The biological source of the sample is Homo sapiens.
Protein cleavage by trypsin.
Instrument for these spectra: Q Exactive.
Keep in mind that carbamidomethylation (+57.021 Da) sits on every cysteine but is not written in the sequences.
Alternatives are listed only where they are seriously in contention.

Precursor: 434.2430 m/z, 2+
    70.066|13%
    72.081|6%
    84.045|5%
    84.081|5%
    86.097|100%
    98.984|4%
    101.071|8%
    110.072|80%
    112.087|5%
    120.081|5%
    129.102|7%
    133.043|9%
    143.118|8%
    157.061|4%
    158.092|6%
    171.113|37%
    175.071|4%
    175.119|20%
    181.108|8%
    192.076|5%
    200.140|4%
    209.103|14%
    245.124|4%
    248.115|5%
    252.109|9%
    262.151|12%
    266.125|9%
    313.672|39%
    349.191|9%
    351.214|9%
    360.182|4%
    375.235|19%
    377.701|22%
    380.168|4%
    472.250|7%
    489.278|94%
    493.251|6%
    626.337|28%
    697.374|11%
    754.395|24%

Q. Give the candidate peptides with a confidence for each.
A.
1. LGAHNLSR - 99%

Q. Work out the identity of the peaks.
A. imm(L/I) at 86.097 | imm(H) at 110.072 | imm(R-NH3) at 112.087 | a2 at 143.118 | y1-NH3 at 158.092 | b2 at 171.113 | y1 at 175.119 | int. AH-CO at 181.108 | int. AH at 209.103 | y2-NH3 at 245.124 | int. HN at 252.109 | y2 at 262.151 | int. GAH at 266.125 | y5^2 at 313.672 | y6^2 at 349.191 | y3 at 375.235 | y7^2 at 377.701 | int. GAHN at 380.168 | y4-NH3 at 472.250 | y4 at 489.278 | b5 at 493.251 | y5 at 626.337 | y6 at 697.374 | y7 at 754.395

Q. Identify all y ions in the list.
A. y1, y2, y3, y4, y5, y6 and y7.

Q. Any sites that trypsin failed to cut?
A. No.

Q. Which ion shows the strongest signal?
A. What appears at m/z 86.097 is imm(L/I), namely the immonium ion of leucine or isoleucine.